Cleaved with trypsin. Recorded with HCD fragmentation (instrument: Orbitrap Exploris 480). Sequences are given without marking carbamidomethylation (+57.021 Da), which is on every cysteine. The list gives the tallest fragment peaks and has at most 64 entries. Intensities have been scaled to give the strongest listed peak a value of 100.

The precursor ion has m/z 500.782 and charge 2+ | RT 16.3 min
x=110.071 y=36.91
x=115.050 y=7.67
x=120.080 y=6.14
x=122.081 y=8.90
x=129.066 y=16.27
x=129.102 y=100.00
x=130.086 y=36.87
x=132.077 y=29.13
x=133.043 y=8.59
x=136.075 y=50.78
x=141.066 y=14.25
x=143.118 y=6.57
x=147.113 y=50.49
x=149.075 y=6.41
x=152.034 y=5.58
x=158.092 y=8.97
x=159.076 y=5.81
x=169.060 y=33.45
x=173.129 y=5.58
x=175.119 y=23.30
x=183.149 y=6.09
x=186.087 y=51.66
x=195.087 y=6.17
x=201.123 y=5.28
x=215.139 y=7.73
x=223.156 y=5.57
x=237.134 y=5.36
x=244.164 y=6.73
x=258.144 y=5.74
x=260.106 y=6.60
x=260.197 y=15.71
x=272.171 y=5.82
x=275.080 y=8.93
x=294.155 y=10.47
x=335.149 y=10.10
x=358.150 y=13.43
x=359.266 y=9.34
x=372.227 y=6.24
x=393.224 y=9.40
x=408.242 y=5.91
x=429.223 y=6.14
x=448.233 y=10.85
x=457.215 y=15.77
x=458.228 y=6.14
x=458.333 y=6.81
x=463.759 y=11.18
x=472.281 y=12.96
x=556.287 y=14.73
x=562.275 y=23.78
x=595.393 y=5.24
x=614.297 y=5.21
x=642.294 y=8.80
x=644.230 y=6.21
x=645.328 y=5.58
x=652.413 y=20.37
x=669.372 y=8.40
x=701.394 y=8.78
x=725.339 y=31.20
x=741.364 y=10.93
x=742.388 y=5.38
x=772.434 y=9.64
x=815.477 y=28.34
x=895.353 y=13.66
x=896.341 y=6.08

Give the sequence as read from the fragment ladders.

Precursor m/z 500.782 at 2+ works out to 999.549 Da neutral mass.

y fragments, read from the C-terminus, starting with one water and one proton (19.018):
y1 147.113: +128.095 = K
y2 260.197: +113.084 = L/I
y3 359.266: +99.069 = V
y4 458.333: +99.067 = V
y5 595.393: +137.060 = H
y6 652.413: +57.020 = G
y7 815.477: +163.064 = Y
Taking the last y ion from MH+ leaves 185.08 = possibly A + N, or G + Q

b ions, from the N-terminus, starting at a proton (1.007):
b2 186.087: +185.080 = possibly A + N, or G + Q
b(n) 642.294: +456.207 = a stretch of undetermined residues
b(n) 741.364: +99.070 = V
Interval from the last b ion to the full peptide (MH+ less H2O): 241.18 = possibly K + L/I

From these steps alone: [185.080]YGHVVLK. L is written for L/I.

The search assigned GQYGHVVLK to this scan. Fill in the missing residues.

185.080 Da is GQ, whose residues add up to 185.080.
The whole peptide comes to 999.550 Da, against 999.549 measured.

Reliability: highly likely, 95%
Not ruled out: GQYGHVVIK	less likely, 5%
Labelled peaks for the leading candidate: 147.113 = y1, 260.197 = y2, 359.266 = y3, 458.333 = y4, 595.393 = y5, 652.413 = y6, 815.477 = y7, 408.242 = y7 2+, 186.087 = b2, 642.294 = b6, 741.364 = b7, 129.102 = y1-H2O, 130.086 = y1-NH3, 463.759 = y8-NH3 2+, 169.060 = b2-NH3, 158.092 = a2, 195.087 = int(GH), 237.134 = int(HV), 294.155 = int(GHV), 358.150 = int(YGH), 393.224 = int(GHVV), 457.215 = int(YGHV), 110.071 = immonium H, 136.075 = immonium Y